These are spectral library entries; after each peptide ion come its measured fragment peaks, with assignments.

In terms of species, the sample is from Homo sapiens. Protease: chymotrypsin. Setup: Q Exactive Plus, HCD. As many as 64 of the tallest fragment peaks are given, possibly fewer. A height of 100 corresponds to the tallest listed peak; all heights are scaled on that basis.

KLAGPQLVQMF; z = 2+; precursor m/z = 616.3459
* 136.075: 100.00
* 120.081: 71.44 "imm(F)"
* 166.086: 63.28 "y1"
* 129.102: 52.49
* 889.516: 37.84
* 243.097: 37.13
* 295.164: 35.18
* 104.053: 35.13 "imm(M)"
* 936.584: 32.13
* 935.566: 26.25 "b9"
* 708.441: 24.23 "b7"
* 102.055: 22.00
* 132.102: 21.45
* 114.055: 21.36
* 807.510: 20.25 "b8"
* 297.126: 19.75 "y2"
* 568.380: 17.52
* 559.308: 17.46
* 760.476: 16.69
* 681.467: 15.65
* 201.123: 15.55
* 550.297: 15.34
* 888.518: 14.39
* 186.123: 14.10
* 110.071: 14.03
* 210.025: 13.76
* 768.499: 13.62
* 169.097: 13.43
* 463.254: 13.31
* 101.071: 13.10 "imm(Q)"
* 595.355: 12.55 "b6"
* 494.794: 12.13
* 256.127: 11.77
* 228.134: 11.44
* 759.478: 11.08
* 342.164: 10.36
* 808.501: 9.34
* 988.574: 9.25
* 598.317: 9.09
* 630.423: 9.04
* 354.723: 8.86 "b7^2"
* 407.174: 8.80 "y3-18"
* 566.328: 8.72 "internal PQLVQ"
* 143.118: 8.33
* 182.082: 7.94
* 141.102: 7.87
* 398.276: 7.86
* 1033.461: 7.72
* 332.160: 7.53
* 226.119: 7.35 "internal AGP"
* 1099.621: 7.29
* 455.296: 7.01
* 288.203: 6.56
* 761.466: 6.56
* 229.154: 6.54
* 918.547: 6.42 "b9-17"
* 445.262: 6.37
* 314.170: 6.33
* 871.491: 5.95
* 285.192: 5.92
* 185.092: 5.89
* 419.191: 5.85
* 987.562: 5.75
* 183.149: 5.71
Est. probability: 0.99

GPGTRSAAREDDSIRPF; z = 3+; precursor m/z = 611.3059
* 562.282: 100.00
* 605.632: 98.34 "parent-17^3"
* 210.025: 91.62
* 178.053: 77.24
* 607.280: 61.67 "b12^2"
* 549.768: 53.36 "b11^2"
* 523.927: 44.40
* 263.138: 44.11 "y2"
* 605.303: 42.27 "parent-18^3"
* 619.355: 39.96 "y5"
* 776.875: 35.84 "b15-17^2"
* 129.102: 32.98
* 212.021: 26.84
* 734.382: 25.60 "y6"
* 830.904: 22.63 "y15-17^2"
* 600.295: 19.42
* 127.086: 18.57 "a2"
* 307.023: 18.09
* 136.076: 17.94
* 400.031: 16.94
* 599.626: 16.75
* 309.018: 14.93
* 187.042: 14.46
* 166.053: 13.90
* 355.069: 13.54
* 650.797: 11.89 "b13^2"
* 586.620: 11.65
* 958.466: 11.33
* 762.868: 11.22
* 707.341: 10.95 "b14^2"
* 427.733: 10.83 "b9^2"
* 110.071: 10.38
* 182.081: 10.34
* 978.445: 9.95 "y8"
* 175.053: 9.84
* 682.334: 9.70 "y12^2"
* 591.627: 9.63
* 556.609: 9.46
* 120.081: 9.44 "imm(F)"
* 155.081: 9.28 "b2"
* 849.400: 9.12 "y7"
* 102.055: 8.85 "imm(E)"
* 233.041: 8.80
* 231.026: 8.58
* 763.382: 8.46
* 698.349: 8.20 "b8"
* 101.071: 7.91
* 244.092: 7.89
* 279.134: 7.88
* 198.004: 7.74
* 160.042: 7.42
* 583.300: 7.37
* 556.280: 7.36 "b6"
* 176.020: 7.27
* 212.041: 7.21
* 382.018: 7.07
* 785.388: 6.95 "b15^2"
* 757.391: 6.94
* 166.086: 6.65 "y1"
* 541.259: 6.53 "b11-17^2"
* 764.377: 6.52
* 571.291: 6.42
* 289.012: 6.30
* 769.394: 6.25
Est. probability: 0.99

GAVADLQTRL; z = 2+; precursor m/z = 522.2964
* 816.456: 100.00 "y7"
* 745.419: 69.58 "y6"
* 630.393: 46.24 "y5"
* 228.134: 44.78 "b3"
* 517.308: 31.18 "y4"
* 183.113: 17.74
* 143.118: 16.00 "internal AV-28"
* 101.071: 15.98 "a2"
* 389.250: 15.34 "y3"
* 129.102: 15.14
* 171.113: 13.53 "internal AV"
* 129.066: 11.80 "b2"
* 915.525: 11.70 "y8"
* 286.139: 9.54 "internal VAD"
* 638.425: 7.65
* 150.058: 7.39
* 133.086: 6.76
* 299.170: 6.55 "b4"
* 288.202: 6.09 "y2"
* 352.198: 5.84
* 685.361: 5.21
* 499.296: 5.17 "y4-18"
* 271.176: 5.16 "y2-17"
* 120.081: 5.15
* 703.373: 4.99
* 394.246: 4.50
* 200.139: 4.34 "a3"
* 632.334: 4.19
* 798.448: 3.97 "y7-18"
* 242.150: 3.94 "internal LQ"
* 136.076: 3.92
* 578.311: 3.90
* 614.326: 3.82
* 287.135: 3.73
* 577.307: 3.63
* 104.053: 3.61
* 500.286: 3.45 "y4-17"
* 201.123: 3.34
* 159.077: 3.21
* 372.226: 3.09 "y3-17"
* 110.072: 3.09
* 357.175: 3.03 "internal DLQ"
* 203.066: 3.00
* 132.102: 2.80 "y1"
* 505.313: 2.64
* 177.112: 2.64
* 239.114: 2.63
* 799.435: 2.62 "y7-17"
* 728.388: 2.60 "y6-17"
* 197.128: 2.52
* 482.269: 2.46
* 254.149: 2.32
* 265.084: 2.25
* 428.214: 2.02 "internal ADLQ"
* 226.118: 2.01
* 527.282: 1.93 "b6"
* 200.102: 1.90
* 155.081: 1.90
* 315.129: 1.87
* 102.055: 1.86
* 414.199: 1.85 "b5"
* 319.714: 1.84
* 276.166: 1.82
* 133.031: 1.82
Est. probability: 0.99

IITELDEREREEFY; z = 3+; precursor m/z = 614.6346
* 808.363: 100.00 "y12^2"
* 199.180: 34.18 "a2"
* 864.905: 22.44 "y13^2"
* 579.264: 20.54 "y8^2"
* 227.175: 8.97 "b2"
* 693.319: 7.46 "y10^2"
* 120.081: 6.89 "imm(F)"
* 757.839: 6.35 "y11^2"
* 182.081: 5.71 "y1"
* 726.832: 5.03
* 855.901: 4.97 "y13-18^2"
* 786.352: 4.76
* 136.075: 4.29 "imm(Y)"
* 129.102: 4.28
* 514.742: 4.16 "y7^2"
* 231.097: 4.14 "internal TE"
* 644.294: 3.27
* 799.855: 2.52 "y12-17^2"
* 263.138: 2.49
* 165.054: 2.30
* 813.355: 2.04
* 203.102: 1.92 "internal TE-28"
* 799.363: 1.91 "y12-18^2"
* 253.119: 1.82
* 1255.518: 1.68 "y9-17"
* 329.150: 1.63 "y2"
* 636.781: 1.56 "y9^2"
* 743.336: 1.53 "y5"
* 945.521: 1.49
* 717.829: 1.47
* 215.139: 1.35 "internal IT"
* 700.841: 1.22
* 285.156: 1.21
* 757.373: 1.18 "b12^2"
* 749.335: 1.06 "y11-17^2"
* 132.102: 1.06
Est. probability: 0.99

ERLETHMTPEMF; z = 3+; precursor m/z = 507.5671
* 120.081: 100.00 "imm(F)"
* 166.086: 71.68 "y1"
* 499.740: 44.87 "b8^2"
* 104.053: 32.57 "imm(M)"
* 227.103: 31.62 "internal PE"
* 612.788: 31.10 "b10^2"
* 383.696: 22.68 "b6^2"
* 490.735: 19.62 "b8-18^2"
* 766.384: 16.10 "b6"
* 199.108: 14.71 "internal TP"
* 449.216: 14.28 "b7^2"
* 998.472: 13.89 "b8"
* 477.728: 13.31
* 897.423: 11.83 "b7"
* 358.143: 11.79 "internal PEM"
* 369.698: 11.16
* 603.782: 10.46 "b10-18^2"
* 598.788: 9.16
* 980.460: 9.11 "b8-18"
* 328.150: 8.58 "internal TPE"
* 548.264: 7.59 "b9^2"
* 129.102: 7.21
* 297.126: 7.20 "y2"
* 110.072: 6.71 "imm(H)"
* 954.448: 6.39
* 526.253: 5.72
* 629.323: 5.30 "b5"
* 143.118: 5.27
* 970.480: 4.94 "a8"
* 476.735: 4.77
* 528.277: 4.67 "b4"
* 869.429: 4.53 "a7"
* 539.261: 3.72 "b9-18^2"
* 103.055: 3.68
* 435.219: 3.43
* 171.113: 3.38 "internal TP-28"
* 102.055: 3.20 "a1"
* 570.605: 3.20
* 595.272: 3.18
* 374.691: 2.98 "b6-18^2"
* 360.695: 2.39
* 589.786: 2.29
* 136.076: 2.28
* 653.867: 2.25
* 485.737: 2.24
* 131.049: 2.22
* 201.123: 2.19
* 221.128: 2.17
* 312.138: 2.03
* 249.123: 2.01
* 525.262: 1.97
* 365.182: 1.95
* 149.060: 1.94
* 233.096: 1.87 "internal MT"
* 229.118: 1.78
* 183.113: 1.77
* 310.138: 1.76 "internal TPE-18"
* 623.618: 1.75
* 982.449: 1.69
* 738.380: 1.63
* 132.102: 1.62
* 777.352: 1.61
* 608.943: 1.56
* 585.283: 1.56
Est. probability: 0.99

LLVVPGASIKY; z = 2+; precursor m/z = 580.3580
* 227.175: 100.00 "b2"
* 735.404: 88.67 "y7"
* 199.180: 66.41 "a2"
* 326.244: 46.88 "b3"
* 129.102: 43.99
* 120.081: 31.32
* 933.540: 25.93 "y9"
* 834.473: 20.87 "y8"
* 554.330: 20.64 "internal PGASIK"
* 368.205: 19.04 "y7^2"
* 136.076: 17.96 "imm(Y)"
* 408.224: 15.32
* 166.086: 13.89
* 426.235: 12.70 "internal PGASI"
* 313.150: 11.16 "internal PGAS"
* 110.072: 10.93
* 310.176: 10.30 "y2"
* 295.139: 10.25
* 171.149: 9.80 "internal VV-28"
* 226.118: 9.77 "internal PGA"
* 210.025: 8.91
* 101.071: 8.39
* 555.162: 8.25
* 281.222: 8.07
* 398.240: 7.75
* 213.159: 6.68 "internal LV"
* 337.187: 6.41
* 132.102: 6.05
* 276.133: 5.81
* 102.055: 5.41
* 158.092: 5.13
* 182.081: 5.13 "y1"
* 188.070: 5.10
* 277.119: 4.97
* 159.092: 4.90
* 185.165: 4.84 "internal LV-28"
* 525.302: 4.84
* 229.155: 4.72
* 186.087: 4.54
* 245.132: 4.52
* 201.124: 4.42 "internal SI"
* 1046.634: 4.41 "y10"
* 845.397: 4.36
* 312.227: 4.26 "internal LVV"
* 199.144: 4.25 "internal VV"
* 157.133: 4.23
* 283.144: 4.16
* 974.433: 4.08
* 263.139: 4.01
* 442.075: 4.00
* 699.376: 3.98
* 914.462: 3.97
* 165.055: 3.93
* 397.317: 3.85
* 171.112: 3.72
* 183.149: 3.66
* 205.098: 3.59
* 638.349: 3.48 "y6"
* 155.082: 3.32 "internal PG"
* 717.388: 3.29 "y7-18"
* 499.264: 3.26
* 104.053: 3.10
* 653.395: 3.04
* 668.241: 3.04
Est. probability: 0.99